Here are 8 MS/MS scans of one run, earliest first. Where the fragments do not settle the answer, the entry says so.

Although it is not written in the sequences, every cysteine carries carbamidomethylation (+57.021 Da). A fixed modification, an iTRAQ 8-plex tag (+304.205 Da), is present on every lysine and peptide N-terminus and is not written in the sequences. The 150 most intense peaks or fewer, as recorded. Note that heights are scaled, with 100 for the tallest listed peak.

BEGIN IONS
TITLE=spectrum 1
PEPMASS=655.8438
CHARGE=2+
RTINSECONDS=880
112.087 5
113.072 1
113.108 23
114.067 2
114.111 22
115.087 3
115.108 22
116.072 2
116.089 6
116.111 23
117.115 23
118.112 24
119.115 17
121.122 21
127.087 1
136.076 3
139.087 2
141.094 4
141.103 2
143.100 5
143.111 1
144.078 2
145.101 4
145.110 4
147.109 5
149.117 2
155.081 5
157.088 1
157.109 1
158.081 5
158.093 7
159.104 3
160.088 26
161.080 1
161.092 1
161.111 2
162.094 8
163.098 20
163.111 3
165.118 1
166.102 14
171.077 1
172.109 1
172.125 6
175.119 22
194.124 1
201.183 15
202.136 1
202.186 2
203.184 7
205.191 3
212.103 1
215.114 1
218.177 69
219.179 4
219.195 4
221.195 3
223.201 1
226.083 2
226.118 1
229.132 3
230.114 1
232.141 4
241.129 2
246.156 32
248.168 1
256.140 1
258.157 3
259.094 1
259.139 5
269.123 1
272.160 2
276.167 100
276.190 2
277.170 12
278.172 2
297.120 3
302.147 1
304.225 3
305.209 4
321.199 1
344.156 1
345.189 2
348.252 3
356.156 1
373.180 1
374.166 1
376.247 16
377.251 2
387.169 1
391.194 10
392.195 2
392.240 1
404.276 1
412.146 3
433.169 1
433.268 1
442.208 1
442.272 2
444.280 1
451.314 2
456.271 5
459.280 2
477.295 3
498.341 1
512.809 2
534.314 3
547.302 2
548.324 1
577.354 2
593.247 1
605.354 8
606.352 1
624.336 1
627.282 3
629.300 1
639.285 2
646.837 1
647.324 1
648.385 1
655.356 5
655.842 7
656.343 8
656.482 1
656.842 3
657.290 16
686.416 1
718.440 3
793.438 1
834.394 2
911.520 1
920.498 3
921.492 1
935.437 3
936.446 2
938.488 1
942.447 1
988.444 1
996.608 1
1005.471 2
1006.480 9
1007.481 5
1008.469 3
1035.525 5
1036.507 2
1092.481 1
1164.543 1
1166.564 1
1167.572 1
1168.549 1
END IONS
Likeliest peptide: ATGAISDDTR
Conf.: 99%
Calculated monoisotopic mass: 1309.6781 Da
Precursor mass error: -3.8 ppm
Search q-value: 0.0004
Measured neutral mass: 1309.673 Da
Residues the ladder does not order: S6-D7
Fragment matches: imm R-17 112.087, reporter ion 113.108, reporter ion 114.111, reporter ion 115.108, reporter ion 116.111, reporter ion 117.115, reporter ion 118.112, reporter ion 119.115, reporter ion 121.122, y1-18 157.109, y1-17 158.093, y1 175.119, int. TGA-18 212.103, int. TGA 230.114, y2-18 258.157, y2-17 259.139, int. AIS 272.160, y2 276.167, y2 M+1 277.170, y2 M+2 278.172, a1 348.252, y3-18 373.180, y3-17 374.166, b1 376.247, b1 M+1 377.251, y3 391.194, y3 M+1 392.195, b2-18 459.280, b2 477.295, b3 534.314, y5 593.247, b4 605.354, b4 M+1 606.352, precursor-18(2+) 646.837, precursor-17(2+) 647.324, precursor(2+) 655.842, precursor(2+) M+1 656.343, precursor(2+) M+2 656.842, b5 718.440, y8 834.394, b7 920.498, y9 935.437, y9 M+1 936.446, b8 1035.525

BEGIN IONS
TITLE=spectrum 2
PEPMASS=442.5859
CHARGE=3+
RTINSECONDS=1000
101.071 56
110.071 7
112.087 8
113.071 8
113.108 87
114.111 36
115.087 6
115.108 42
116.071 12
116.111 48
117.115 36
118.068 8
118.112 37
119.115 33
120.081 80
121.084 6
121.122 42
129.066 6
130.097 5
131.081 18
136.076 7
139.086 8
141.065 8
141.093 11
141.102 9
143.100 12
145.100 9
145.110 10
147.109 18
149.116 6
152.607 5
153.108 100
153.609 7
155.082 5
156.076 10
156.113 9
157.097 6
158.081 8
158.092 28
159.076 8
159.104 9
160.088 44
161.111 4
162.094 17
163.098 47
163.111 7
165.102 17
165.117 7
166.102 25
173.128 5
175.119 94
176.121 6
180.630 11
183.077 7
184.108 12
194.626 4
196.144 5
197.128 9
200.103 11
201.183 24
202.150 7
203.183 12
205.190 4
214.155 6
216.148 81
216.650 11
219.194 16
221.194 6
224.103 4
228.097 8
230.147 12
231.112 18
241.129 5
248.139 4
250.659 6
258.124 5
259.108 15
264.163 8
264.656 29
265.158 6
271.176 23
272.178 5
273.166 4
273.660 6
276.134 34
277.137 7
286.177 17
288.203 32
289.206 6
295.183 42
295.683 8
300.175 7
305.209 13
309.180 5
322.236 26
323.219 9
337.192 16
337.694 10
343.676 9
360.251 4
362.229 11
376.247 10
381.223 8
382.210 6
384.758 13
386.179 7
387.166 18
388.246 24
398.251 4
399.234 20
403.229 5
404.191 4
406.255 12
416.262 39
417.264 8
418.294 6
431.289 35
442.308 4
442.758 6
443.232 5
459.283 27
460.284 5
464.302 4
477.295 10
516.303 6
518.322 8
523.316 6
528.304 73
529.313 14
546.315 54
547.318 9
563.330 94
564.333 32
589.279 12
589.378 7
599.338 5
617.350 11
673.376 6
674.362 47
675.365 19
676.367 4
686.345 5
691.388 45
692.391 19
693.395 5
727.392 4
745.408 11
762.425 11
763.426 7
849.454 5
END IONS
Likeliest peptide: TASAQFQIR
Conf.: 99%
Calculated monoisotopic mass: 1324.7406 Da
Precursor mass error: -3.6 ppm
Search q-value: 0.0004
Measured neutral mass: 1324.736 Da
Residues the ladder does not order: T1-A2
Fragment matches: imm Q 101.071, imm R-17 112.087, reporter ion 113.108, reporter ion 114.111, reporter ion 115.108, reporter ion 116.111, reporter ion 117.115, reporter ion 118.112, reporter ion 119.115, reporter ion 121.122, y1-17 158.092, y1 175.119, y1 M+1 176.121, y2-17 271.176, y2-17 M+1 272.178, y2 288.203, y2 M+1 289.206, y3-18 398.251, y3-17 399.234, int. QFQ 404.191, y3 416.262, y3 M+1 417.264, b2-18 459.283, b2-18 M+1 460.284, b2 477.295, b3-18 546.315, b3-18 M+1 547.318, y4 563.330, y4 M+1 564.333, b4-18 617.350, y5-17 674.362, y5-17 M+1 675.365, y5-17 M+2 676.367, y5 691.388, y5 M+1 692.391, y5 M+2 693.395, b5-18 745.408, y6 762.425, y6 M+1 763.426, y7 849.454

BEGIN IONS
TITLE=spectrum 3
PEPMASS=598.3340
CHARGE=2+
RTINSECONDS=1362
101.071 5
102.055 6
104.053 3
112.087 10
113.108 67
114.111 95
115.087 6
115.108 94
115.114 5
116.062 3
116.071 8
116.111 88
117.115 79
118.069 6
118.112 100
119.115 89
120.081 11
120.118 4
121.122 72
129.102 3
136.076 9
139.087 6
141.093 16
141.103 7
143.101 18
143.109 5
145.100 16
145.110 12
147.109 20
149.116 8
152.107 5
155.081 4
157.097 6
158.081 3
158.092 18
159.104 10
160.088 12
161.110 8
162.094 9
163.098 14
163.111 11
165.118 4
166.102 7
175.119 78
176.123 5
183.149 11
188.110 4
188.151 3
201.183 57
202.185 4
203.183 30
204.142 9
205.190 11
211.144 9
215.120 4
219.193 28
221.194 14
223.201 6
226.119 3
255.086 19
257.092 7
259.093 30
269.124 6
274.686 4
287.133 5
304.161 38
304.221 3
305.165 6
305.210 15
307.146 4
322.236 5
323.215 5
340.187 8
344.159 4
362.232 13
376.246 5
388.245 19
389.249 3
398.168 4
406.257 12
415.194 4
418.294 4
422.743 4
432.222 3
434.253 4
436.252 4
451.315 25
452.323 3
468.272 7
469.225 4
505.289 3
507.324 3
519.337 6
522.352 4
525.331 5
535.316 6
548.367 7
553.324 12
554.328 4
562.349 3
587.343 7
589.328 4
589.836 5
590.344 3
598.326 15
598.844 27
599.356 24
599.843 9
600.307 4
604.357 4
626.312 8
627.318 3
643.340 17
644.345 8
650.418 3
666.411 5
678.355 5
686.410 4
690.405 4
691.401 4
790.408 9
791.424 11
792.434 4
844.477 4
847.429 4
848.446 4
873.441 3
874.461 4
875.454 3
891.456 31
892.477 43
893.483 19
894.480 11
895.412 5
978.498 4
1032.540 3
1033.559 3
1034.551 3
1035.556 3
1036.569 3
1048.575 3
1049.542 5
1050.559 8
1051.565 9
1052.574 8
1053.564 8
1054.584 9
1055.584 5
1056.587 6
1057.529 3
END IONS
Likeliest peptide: TFPLEER
Conf.: 25%
Measured neutral mass: 1194.653 Da
Fragment matches: imm E 102.055, imm R-17 112.087, reporter ion 113.108, reporter ion 114.111, reporter ion 115.108, reporter ion 115.114, reporter ion 116.111, reporter ion 117.115, reporter ion 118.112, reporter ion 119.115, reporter ion 120.118, reporter ion 121.122, y1-17 158.092, y1 175.119, y1 M+1 176.123, y2-17 287.133, y2 304.161, y2 M+1 305.165, cleaved tag 305.210, int. PLE 340.187, b1 406.257, y3-18 415.194, int. PLEE 469.225, a2 525.331, b2-18 535.316, b2 553.324, b2 M+1 554.328, precursor-18(2+) 589.328, y5-17 626.312, y5-17 M+1 627.318, y5 643.340, y5 M+1 644.345, y6 790.408

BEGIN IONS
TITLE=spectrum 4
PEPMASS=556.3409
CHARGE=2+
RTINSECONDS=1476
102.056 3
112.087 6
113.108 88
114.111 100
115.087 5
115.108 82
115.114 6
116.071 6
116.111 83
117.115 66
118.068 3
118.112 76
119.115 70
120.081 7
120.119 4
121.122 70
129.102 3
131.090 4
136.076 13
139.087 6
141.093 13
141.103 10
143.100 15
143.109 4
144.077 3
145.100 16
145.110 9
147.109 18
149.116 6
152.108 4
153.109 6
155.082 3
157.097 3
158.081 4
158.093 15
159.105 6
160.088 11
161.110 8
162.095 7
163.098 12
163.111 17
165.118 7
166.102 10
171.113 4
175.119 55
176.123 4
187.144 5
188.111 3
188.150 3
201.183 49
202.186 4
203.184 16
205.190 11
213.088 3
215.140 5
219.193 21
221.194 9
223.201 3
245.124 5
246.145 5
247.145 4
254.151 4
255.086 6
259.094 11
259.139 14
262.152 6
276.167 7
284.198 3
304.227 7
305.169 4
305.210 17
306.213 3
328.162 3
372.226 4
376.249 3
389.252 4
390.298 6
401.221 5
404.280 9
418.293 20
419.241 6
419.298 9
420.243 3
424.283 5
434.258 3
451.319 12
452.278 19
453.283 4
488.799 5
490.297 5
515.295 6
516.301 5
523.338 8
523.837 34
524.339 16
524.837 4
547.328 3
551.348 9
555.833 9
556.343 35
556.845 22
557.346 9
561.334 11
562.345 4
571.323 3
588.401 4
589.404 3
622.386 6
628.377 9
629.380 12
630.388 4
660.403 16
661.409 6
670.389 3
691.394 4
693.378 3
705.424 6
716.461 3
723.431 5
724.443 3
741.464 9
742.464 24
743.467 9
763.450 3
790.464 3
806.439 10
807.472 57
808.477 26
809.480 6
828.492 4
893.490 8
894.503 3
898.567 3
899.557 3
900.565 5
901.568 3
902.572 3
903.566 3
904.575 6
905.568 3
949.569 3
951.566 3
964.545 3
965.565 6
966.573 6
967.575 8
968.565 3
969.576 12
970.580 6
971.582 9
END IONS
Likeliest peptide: FVATITR
Conf.: 99%
Calculated monoisotopic mass: 1110.6704 Da
Precursor mass error: -2.8 ppm
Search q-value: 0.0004
Measured neutral mass: 1110.667 Da
Residues the ladder does not order: none
Fragment matches: imm R-17 112.087, reporter ion 113.108, reporter ion 114.111, reporter ion 115.108, reporter ion 115.114, reporter ion 116.111, reporter ion 117.115, reporter ion 118.112, reporter ion 119.115, reporter ion 120.119, reporter ion 121.122, y1-17 158.093, y1 175.119, y1 M+1 176.123, y2-17 259.139, y2 276.167, cleaved tag 305.210, cleaved tag M+1 306.213, y3-17 372.226, y3 389.252, a1 424.283, b1 452.278, b1 M+1 453.283, y4 490.297, b2 551.348, precursor(2+) 556.343, precursor(2+) M+1 556.845, precursor(2+) M+2 557.346, y5 561.334, b3 622.386, y6 660.403, y6 M+1 661.409, b4-18 705.424, b4 723.431

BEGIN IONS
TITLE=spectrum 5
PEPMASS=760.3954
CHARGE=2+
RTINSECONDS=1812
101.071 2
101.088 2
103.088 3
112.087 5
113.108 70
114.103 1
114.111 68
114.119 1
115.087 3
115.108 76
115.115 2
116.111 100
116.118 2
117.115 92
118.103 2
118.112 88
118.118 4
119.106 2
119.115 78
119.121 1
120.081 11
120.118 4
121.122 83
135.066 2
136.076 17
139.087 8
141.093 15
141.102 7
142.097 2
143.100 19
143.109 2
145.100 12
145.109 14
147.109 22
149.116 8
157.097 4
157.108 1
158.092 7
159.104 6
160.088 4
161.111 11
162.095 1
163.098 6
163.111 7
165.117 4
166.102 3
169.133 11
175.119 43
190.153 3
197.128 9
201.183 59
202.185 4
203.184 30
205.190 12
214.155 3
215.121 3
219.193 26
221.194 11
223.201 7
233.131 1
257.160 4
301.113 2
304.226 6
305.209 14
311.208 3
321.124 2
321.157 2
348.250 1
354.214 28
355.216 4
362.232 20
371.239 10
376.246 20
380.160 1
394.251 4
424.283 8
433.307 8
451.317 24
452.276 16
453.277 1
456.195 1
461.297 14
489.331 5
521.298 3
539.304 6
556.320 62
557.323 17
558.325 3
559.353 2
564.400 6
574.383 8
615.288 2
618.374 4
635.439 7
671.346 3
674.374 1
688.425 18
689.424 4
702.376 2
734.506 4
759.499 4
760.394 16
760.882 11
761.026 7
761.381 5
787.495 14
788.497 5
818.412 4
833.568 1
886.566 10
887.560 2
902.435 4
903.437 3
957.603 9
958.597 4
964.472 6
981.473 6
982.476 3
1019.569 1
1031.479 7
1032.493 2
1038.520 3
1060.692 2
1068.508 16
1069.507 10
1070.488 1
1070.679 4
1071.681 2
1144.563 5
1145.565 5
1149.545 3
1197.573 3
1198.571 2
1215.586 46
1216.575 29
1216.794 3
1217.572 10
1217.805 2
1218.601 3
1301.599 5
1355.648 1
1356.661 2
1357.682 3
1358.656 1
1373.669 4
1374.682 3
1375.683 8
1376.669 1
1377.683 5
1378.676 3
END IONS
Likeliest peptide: FSYFDGQPVR
Conf.: 90%
Calculated monoisotopic mass: 1518.7774 Da
Precursor mass error: -0.7 ppm
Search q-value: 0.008
Measured neutral mass: 1518.776 Da
Residues the ladder does not order: G6-Q7, P8-V9
Fragment matches: imm Q 101.071, imm R-17 112.087, reporter ion 113.108, reporter ion 114.103, reporter ion 114.111, reporter ion 114.119, reporter ion 115.108, reporter ion 115.115, reporter ion 116.111, reporter ion 116.118, reporter ion 117.115, reporter ion 118.103, reporter ion 118.112, reporter ion 118.118, reporter ion 119.106, reporter ion 119.115, reporter ion 119.121, reporter ion 120.118, reporter ion 121.122, imm Y 136.076, y1-18 157.108, y1-17 158.092, y1 175.119, y2-17 257.160, int. DGQ 301.113, cleaved tag 305.209, y3-17 354.214, y3-17 M+1 355.216, y3 371.239, a1 424.283, b1 452.276, b1 M+1 453.277, b2-18 521.298, b2 539.304, y5 556.320, y5 M+1 557.323, y5 M+2 558.325, y6 671.346, a3 674.374, b3 702.376, precursor(2+) 760.394, y7 818.412, b5 964.472, y8 981.473, y8 M+1 982.476, y9 1068.508, y9 M+1 1069.507, b7 1149.545
Probably co-isolated: GVLNVVAIK, 2+, precursor 761.00. Ions: y1 451.317, b2 461.297, y2 564.400, b3 574.383, y3 635.439, b4 688.425, y4 734.506, b5 787.495, y5 833.568, b6 886.566, b7 957.603, b8 1070.679

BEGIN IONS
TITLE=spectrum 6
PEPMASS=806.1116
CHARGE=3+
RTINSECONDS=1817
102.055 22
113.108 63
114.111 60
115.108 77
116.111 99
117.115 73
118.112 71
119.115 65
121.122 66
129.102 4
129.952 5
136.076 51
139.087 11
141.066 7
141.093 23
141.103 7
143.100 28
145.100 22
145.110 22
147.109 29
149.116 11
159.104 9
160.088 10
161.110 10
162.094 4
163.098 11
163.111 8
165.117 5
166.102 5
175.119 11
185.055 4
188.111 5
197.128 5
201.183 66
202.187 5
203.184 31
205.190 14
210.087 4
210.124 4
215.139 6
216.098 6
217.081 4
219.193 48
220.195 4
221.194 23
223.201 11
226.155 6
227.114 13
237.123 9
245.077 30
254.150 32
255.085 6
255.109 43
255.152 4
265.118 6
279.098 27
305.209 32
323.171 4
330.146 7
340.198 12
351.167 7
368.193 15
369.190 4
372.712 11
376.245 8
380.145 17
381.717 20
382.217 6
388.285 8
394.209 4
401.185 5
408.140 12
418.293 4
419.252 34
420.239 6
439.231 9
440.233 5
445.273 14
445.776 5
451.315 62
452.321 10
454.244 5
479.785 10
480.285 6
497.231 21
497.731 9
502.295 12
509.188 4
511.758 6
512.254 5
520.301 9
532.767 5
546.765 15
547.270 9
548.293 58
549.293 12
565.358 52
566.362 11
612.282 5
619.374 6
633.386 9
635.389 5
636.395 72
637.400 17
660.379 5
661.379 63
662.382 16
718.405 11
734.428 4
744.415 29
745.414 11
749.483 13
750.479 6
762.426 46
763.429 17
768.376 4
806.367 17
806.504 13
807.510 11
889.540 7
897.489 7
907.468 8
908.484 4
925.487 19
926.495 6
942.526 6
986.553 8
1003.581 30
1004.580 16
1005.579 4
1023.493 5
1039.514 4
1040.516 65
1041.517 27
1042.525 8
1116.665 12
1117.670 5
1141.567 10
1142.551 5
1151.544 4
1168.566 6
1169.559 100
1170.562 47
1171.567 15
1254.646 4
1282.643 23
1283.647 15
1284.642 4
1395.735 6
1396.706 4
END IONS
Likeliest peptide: NELTYDEILNTGLANK
Conf.: 99%
Calculated monoisotopic mass: 2415.3107 Da
Precursor mass error: +0.9 ppm
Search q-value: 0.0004
Measured neutral mass: 2415.313 Da
Residues the ladder does not order: N10-G12
Fragment matches: imm E 102.055, reporter ion 113.108, reporter ion 114.111, reporter ion 115.108, reporter ion 116.111, reporter ion 117.115, reporter ion 118.112, reporter ion 119.115, reporter ion 121.122, imm Y 136.076, int. LT-18 197.128, int. LT 215.139, int. NT 216.098, int. DE-28 217.081, int. TY-28 237.123, int. DE 245.077, int. TY 265.118, int. YD 279.098, cleaved tag 305.209, int. TYD 380.145, int. YDE 408.140, b1 419.252, y6-18(2+) 445.273, y6-18(2+) M+1 445.776, y1 451.315, y1 M+1 452.321, y7-18(2+) 502.295, int. TYDE 509.188, a2 520.301, b2 548.293, b2 M+1 549.293, y2 565.358, y2 M+1 566.362, y3-17 619.374, a3 633.386, y3 636.395, y3 M+1 637.400, b3 661.379, b3 M+1 662.382, a4 734.428, b4-18 744.415, b4-18 M+1 745.414, y4 749.483, b4 762.426, b4 M+1 763.429, y6-18 889.540, a5 897.489, b5-18 907.468, b5 925.487, b5 M+1 926.495, y7-18 1003.581, y7-18 M+1 1004.580, y7-18 M+2 1005.579, b6-17 1023.493, b6 1040.516, b6 M+1 1041.517, b6 M+2 1042.525, y8-18 1116.665, y8-18 M+1 1117.670, a7 1141.567, b7-18 1151.544, b7 1169.559, b7 M+1 1170.562, b7 M+2 1171.567, a8 1254.646, b8 1282.643, b8 M+1 1283.647, b8 M+2 1284.642, b9 1395.735

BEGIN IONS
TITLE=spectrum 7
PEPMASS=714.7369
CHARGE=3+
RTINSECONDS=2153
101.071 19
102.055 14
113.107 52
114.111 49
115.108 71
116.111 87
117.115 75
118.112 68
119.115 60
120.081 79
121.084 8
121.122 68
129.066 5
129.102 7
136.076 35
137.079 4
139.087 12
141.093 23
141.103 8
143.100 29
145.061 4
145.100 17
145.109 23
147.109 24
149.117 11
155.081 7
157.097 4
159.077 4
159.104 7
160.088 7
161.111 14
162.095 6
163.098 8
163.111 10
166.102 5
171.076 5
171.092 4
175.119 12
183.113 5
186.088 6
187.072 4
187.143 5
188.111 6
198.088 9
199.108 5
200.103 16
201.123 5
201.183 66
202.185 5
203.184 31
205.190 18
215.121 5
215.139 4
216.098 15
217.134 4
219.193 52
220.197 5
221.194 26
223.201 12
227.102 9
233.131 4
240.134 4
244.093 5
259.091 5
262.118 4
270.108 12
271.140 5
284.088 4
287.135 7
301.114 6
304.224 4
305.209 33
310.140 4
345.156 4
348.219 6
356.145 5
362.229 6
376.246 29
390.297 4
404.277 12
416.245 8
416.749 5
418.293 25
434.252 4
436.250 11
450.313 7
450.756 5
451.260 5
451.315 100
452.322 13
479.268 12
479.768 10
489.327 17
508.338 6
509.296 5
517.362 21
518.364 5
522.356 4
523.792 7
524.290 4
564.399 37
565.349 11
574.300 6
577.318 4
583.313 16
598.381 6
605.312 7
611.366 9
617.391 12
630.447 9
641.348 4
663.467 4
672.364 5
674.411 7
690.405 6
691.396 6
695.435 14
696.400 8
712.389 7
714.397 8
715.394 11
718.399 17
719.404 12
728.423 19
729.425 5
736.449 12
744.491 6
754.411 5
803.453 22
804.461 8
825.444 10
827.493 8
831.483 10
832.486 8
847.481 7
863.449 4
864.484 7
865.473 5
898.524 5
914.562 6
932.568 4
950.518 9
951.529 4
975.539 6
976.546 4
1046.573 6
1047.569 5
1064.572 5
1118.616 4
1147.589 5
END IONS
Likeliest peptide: ALQGEFNTLQGDLK
Conf.: 99%
Calculated monoisotopic mass: 2141.1942 Da
Precursor mass error: -2.5 ppm
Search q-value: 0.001
Measured neutral mass: 2141.189 Da
Residues the ladder does not order: T8-Q10, G11-D12
Fragment matches: imm Q 101.071, imm E 102.055, reporter ion 113.107, reporter ion 114.111, reporter ion 115.108, reporter ion 116.111, reporter ion 117.115, reporter ion 118.112, reporter ion 119.115, reporter ion 121.122, int. QGD 301.114, cleaved tag 305.209, b1 376.246, y1 451.315, y1 M+1 452.322, b2 489.327, y2 564.399, b3 617.391, b4 674.411, y4 736.449, y11-18(2+) 754.411, b5 803.453, b5 M+1 804.461, y5-17 847.481, b6 950.518, b6 M+1 951.529, b7 1064.572, b8-18 1147.589

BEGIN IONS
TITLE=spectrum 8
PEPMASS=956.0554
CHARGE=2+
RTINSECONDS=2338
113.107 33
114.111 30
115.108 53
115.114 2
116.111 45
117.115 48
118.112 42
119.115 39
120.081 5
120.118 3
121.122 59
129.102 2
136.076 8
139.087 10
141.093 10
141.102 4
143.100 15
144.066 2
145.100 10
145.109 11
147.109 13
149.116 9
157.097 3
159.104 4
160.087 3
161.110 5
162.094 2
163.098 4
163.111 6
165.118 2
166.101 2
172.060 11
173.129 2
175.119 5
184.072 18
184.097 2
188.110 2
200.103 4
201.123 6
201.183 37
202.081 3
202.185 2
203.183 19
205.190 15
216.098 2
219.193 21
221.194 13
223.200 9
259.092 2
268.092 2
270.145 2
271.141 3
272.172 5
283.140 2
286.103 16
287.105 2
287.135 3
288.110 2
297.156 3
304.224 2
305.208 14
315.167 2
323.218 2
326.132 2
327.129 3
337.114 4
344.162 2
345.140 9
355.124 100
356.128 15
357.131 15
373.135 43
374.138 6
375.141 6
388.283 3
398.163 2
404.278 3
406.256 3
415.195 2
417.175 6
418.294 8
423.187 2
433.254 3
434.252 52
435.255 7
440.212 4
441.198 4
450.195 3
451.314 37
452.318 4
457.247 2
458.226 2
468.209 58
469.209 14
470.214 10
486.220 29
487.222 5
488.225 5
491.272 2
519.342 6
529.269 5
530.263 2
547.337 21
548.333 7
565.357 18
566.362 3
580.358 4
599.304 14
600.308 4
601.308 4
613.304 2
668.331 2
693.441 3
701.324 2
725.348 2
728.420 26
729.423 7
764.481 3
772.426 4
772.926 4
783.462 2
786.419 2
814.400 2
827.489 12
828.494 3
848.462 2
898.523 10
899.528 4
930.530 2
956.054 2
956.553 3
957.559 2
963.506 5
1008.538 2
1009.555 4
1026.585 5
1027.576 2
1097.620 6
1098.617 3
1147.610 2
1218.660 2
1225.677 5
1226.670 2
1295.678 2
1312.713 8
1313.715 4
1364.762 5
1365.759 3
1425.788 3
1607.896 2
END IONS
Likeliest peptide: EIPFGDLAALEK
Conf.: 70%
Measured neutral mass: 1910.096 Da
Fragment matches: reporter ion 113.107, reporter ion 114.111, reporter ion 115.108, reporter ion 115.114, reporter ion 116.111, reporter ion 117.115, reporter ion 118.112, reporter ion 119.115, reporter ion 120.118, reporter ion 121.122, a1 406.256, b1 434.252, b1 M+1 435.255, y1 451.314, y1 M+1 452.318, a2 519.342, b2 547.337, y2 580.358, y3 693.441, y4 764.481, precursor(2+) 956.054, precursor(2+) M+1 956.553, b6 963.506, b8 1147.610, b9 1218.660, y10 1364.762, y10 M+1 1365.759

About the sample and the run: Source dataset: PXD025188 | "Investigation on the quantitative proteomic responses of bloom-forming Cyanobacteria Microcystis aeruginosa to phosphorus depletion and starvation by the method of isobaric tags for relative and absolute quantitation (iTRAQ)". Source organism: Microcystis aeruginosa. The sample: strain: FACHB-905; material: cells; medium: BG-11 with varied phosphorus; time: 7 days; mixed conditions: phosphorus 5.4 mg/L (2 replicates), 0.054 mg/L (3 replicates), 0 mg/L (3 replicates); fraction: SCX fraction 5. Proteolytic enzyme: trypsin. The fragmentation method was HCD, and the measurements were made on Q Exactive HF.